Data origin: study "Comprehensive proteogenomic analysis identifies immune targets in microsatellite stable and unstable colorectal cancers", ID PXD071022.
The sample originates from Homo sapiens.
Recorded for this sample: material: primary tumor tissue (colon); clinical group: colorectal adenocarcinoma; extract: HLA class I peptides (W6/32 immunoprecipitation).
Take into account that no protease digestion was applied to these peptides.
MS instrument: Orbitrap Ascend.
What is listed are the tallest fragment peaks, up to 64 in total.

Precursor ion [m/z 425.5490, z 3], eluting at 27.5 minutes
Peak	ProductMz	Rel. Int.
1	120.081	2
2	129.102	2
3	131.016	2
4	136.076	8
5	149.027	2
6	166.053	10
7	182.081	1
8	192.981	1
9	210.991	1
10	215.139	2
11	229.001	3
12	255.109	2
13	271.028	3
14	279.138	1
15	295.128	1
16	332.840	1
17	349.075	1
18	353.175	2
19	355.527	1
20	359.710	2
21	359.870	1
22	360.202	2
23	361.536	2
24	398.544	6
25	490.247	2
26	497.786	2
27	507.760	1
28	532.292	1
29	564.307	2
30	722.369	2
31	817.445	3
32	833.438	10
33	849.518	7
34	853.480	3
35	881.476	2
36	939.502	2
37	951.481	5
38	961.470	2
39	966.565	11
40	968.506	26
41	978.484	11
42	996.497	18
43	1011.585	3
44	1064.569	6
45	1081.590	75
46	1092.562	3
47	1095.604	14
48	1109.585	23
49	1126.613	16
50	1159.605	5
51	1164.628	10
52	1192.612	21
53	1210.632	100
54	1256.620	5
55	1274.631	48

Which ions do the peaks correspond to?
imm Y = 136.076, y1 = 166.053, y2-CH4SO = 215.139, b2-NH3 = 255.109, y2 = 279.138, b5++ = 353.175, b6 = 833.438, y7-CH4SO = 939.502, a7 = 968.506, b7-H2O = 978.484, b7 = 996.497, a8 = 1081.590, b8-NH3 = 1092.562, y8-CH4SO = 1095.604, b8 = 1109.585, y8 = 1159.605, prec = 1274.631

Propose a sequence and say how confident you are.
DRYNRKYLM[+15.9949]
Match probability: 0.99
Not ruled out: n/a

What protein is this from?
Protein spinster homolog 1 (SPNS1, Q9H2V7), residues 120 to 128.

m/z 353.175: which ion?
m/z 353.175, ion b5++, the first 5 residues (DRYNR), charge 2+.

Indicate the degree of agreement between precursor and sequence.
The m/z calculates to 425.5485, so the error is +1.1 ppm.